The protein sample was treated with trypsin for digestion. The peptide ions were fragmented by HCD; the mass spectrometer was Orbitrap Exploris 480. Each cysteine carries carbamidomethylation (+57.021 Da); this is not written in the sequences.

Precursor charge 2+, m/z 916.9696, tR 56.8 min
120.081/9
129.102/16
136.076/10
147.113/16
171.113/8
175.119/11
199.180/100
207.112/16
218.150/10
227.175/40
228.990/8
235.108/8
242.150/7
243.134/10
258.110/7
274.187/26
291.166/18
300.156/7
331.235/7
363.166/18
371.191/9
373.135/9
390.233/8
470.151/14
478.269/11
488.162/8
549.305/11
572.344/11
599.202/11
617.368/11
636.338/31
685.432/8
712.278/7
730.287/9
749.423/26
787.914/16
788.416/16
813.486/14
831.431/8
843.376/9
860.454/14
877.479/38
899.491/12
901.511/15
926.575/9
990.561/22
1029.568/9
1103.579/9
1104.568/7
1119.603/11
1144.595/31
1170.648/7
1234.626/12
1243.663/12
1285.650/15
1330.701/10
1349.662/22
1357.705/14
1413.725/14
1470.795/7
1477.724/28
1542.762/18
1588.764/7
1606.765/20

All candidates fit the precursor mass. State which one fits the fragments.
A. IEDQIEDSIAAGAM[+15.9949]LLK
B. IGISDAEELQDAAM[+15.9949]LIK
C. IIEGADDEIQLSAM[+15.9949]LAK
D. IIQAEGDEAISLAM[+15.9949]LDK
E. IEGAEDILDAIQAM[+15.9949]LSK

Best fit: C

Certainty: confident
Fragment matches: 129.102 is y1-H2O+, 147.113 is y1+, 199.180 is a2+, 218.150 is y2+, 227.175 is b2+, 242.150 is internal-IQ, 243.134 is internal-IE, 258.110 is internal-EGA, 300.156 is internal-IEG, 331.235 is y3+, 371.191 is internal-EIQ, 373.135 is internal-EGAD, 478.269 is y4+, 549.305 is y5+, 572.344 is y6-CH4SO+, 636.338 is y6+, 749.423 is y7+, 813.486 is y8-CH4SO+, 843.376 is b8+, 860.454 is y8-NH3+, 877.479 is y8+, 990.561 is y9+, 1119.603 is y10+, 1234.626 is y11+, 1349.662 is y12+, 1413.725 is y14-CH4SO+, 1477.724 is y14+, 1542.762 is y15-CH4SO+, 1588.764 is y15-H2O+, 1606.765 is y15+